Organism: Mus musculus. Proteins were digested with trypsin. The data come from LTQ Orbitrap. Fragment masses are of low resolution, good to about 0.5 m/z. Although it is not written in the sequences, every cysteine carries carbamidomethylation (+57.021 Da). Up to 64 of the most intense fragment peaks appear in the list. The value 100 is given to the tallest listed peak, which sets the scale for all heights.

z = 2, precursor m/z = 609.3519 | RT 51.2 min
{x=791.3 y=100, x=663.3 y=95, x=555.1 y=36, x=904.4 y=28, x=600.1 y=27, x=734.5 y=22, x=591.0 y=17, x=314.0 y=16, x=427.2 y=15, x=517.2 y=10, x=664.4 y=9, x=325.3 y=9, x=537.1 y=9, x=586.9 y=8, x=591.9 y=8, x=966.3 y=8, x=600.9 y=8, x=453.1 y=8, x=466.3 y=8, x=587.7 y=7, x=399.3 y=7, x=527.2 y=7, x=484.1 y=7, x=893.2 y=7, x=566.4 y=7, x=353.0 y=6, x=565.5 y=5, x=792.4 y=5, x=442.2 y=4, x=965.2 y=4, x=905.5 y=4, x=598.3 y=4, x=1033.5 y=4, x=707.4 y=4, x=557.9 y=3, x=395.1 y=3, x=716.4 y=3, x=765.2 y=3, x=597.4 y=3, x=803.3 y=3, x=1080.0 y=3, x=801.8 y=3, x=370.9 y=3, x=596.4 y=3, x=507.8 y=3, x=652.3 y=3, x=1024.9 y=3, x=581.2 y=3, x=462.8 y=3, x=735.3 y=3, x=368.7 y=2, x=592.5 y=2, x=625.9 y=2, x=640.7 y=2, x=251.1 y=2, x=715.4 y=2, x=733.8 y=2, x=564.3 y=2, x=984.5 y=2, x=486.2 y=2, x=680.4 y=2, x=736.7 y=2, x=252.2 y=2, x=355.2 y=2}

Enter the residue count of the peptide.
12 residues long.

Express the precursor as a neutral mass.
1216.689 Da, obtained as 2 × (m/z − 1.00728).

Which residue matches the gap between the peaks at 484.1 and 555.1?
The spacing comes out at 71.0. That corresponds to alanine (A), residue mass 71.0.

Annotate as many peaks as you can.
{"314.0": "b(3)", "325.3": "y(3)", "399.3": "a(4)", "427.2": "b(4)", "453.1": "y(4)", "484.1": "b(5)", "517.2": "y(10)^2+", "537.1": "b(6)-H2O", "555.1": "b(6)", "566.4": "y(5)", "600.1": "precursor-H2O^2+", "652.3": "b(7)", "663.3": "y(6)", "664.4": "y(6) isotope", "734.5": "y(7)", "735.3": "y(7) isotope", "791.3": "y(8)", "792.4": "y(8) isotope", "904.4": "y(9)", "905.5": "y(9) isotope", "1033.5": "y(10)"}

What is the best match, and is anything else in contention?
LAEIGAPIQGSR(+6.02)
Posterior probability: 99%

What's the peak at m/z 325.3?
m/z 325.3 is y(3): the last 3 residues (GSR), charge 1+.

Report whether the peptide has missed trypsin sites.
Zero.

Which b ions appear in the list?
b3, b4, b5, b6 and b7.

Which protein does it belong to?
Splicing factor 3B subunit 2 (Sf3b2, Q3UJB0), residues 36 to 47.